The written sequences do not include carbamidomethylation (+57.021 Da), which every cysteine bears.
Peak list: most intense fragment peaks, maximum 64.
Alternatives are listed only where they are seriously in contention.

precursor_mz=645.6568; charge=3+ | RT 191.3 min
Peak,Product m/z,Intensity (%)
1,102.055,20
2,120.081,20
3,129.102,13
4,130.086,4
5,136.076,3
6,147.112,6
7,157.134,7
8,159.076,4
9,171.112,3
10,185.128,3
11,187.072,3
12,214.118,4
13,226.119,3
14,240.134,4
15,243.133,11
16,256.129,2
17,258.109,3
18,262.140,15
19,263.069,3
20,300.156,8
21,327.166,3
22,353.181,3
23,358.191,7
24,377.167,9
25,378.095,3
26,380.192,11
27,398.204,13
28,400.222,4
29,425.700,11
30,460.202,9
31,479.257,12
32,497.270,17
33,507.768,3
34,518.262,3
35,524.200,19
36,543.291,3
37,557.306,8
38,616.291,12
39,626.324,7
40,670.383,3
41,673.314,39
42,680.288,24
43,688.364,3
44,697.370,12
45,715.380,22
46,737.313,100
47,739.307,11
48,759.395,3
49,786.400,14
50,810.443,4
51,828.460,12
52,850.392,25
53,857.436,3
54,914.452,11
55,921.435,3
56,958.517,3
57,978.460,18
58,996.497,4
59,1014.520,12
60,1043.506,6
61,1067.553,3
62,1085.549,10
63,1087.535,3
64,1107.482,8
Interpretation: TGPAAVFALEGALGGVM(ox)DDK [0.99]
Chemical formula: C84H135N21O29S
Precursor mass error: +1.6 ppm
Intensity explained: 91%
Cleavages seen: 16 of 19
Protein: Dysferlin (DYSF, O75923)
Protein's organism: Homo sapiens
Neutral mass: 1933.949 Da
Residues whose order the peaks leave open: T1-G2, F7-A8, G15-V16
Ion assignments: 102.055 immonium E | 120.081 immonium F | 129.102 y1-18 | 130.086 y1-17 | 147.112 y1 | 157.134 int(AL-28) | 159.076 b2 | 171.112 int(AV) | 185.128 int(AL) | 187.072 int(EG) | 214.118 int(GGV) | 226.119 int(GPA) | 240.134 int(PAA) | 243.133 int(LE) | 256.129 b3 | 258.109 int(EGA) | 262.140 y2 | 263.069 int(M(ox)D) | 300.156 int(LEG) | 327.166 b4 | 377.167 y3 | 378.095 int(M(ox)DD) | 380.192 b5-18 | 398.204 b5 | 425.700 y8^2 | 460.202 y4-64 | 479.257 b6-18 | 497.270 b6 | 524.200 y4 | 557.306 int(PAAVFA) | 616.291 y6-64 | 626.324 b7-18 | 673.314 y7-64 | 680.288 y6 | 697.370 b8-18 | 715.380 b8 | 737.313 y7 | 786.400 y8-64 | 810.443 b9-18 | 828.460 b9 | 850.392 y8 | 857.436 y9-64 | 914.452 y10-64 | 921.435 y9 | 978.460 y10 | 996.497 b11-18 | 1014.520 b11 | 1067.553 b12-18 | 1085.549 b12 | 1107.482 y11

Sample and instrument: The specimen is from Homo sapiens. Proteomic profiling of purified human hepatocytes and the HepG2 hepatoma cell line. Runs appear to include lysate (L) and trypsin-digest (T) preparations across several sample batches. Experimental condition: method: Q Exactive, LC-MS/MS. Proteins were proteolysed with trypsin. For these spectra the fragmentation method was HCD.